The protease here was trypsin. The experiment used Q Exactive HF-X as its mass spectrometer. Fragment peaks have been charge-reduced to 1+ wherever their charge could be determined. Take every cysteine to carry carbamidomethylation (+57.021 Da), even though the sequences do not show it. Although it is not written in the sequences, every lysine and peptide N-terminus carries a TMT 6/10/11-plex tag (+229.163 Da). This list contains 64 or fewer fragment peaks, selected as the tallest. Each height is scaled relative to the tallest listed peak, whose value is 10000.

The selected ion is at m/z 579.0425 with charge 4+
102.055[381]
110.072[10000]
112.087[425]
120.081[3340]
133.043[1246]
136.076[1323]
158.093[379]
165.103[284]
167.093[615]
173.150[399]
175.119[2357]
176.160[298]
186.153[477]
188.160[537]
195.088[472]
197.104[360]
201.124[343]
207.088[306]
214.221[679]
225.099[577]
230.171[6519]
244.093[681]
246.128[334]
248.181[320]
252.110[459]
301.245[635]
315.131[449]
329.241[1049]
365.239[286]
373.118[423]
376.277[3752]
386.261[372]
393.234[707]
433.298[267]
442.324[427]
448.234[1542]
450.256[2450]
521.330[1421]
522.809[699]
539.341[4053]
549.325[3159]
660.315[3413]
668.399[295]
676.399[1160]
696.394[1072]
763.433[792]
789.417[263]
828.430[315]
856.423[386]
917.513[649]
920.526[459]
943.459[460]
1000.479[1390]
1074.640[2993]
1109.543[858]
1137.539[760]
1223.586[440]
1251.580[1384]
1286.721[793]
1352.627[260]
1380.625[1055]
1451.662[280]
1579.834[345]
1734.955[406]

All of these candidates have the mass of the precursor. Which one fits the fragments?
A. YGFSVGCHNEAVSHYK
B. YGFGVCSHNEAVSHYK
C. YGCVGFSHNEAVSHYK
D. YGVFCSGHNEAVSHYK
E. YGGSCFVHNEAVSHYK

D, namely YGVFCSGHNEAVSHYK.

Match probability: 0.99
Matched peaks: 376.277 y1, 539.341 y2, 676.399 y3, 763.433 y4, 393.234 b1, 450.256 b2, 549.325 b3, 696.394 b4, 856.423 b5, 943.459 b6, 1000.479 b7, 1137.539 b8, 1251.580 b9, 1380.625 b10, 1451.662 b11, 365.239 a1, 521.330 a3, 668.399 a4, 828.430 a5, 1109.543 a8, 1223.586 a9, 1352.627 a10, 167.093 internal GH-CO, 195.088 internal GH, 197.104 internal SH-CO, 207.088 internal SH-H2O, 225.099 internal SH, 244.093 internal NE, 252.110 internal HN, 315.131 internal NEA, 102.055 immonium E, 110.072 immonium H, 120.081 immonium F, 133.043 immonium C(cam), 136.076 immonium Y, 230.171 tag ion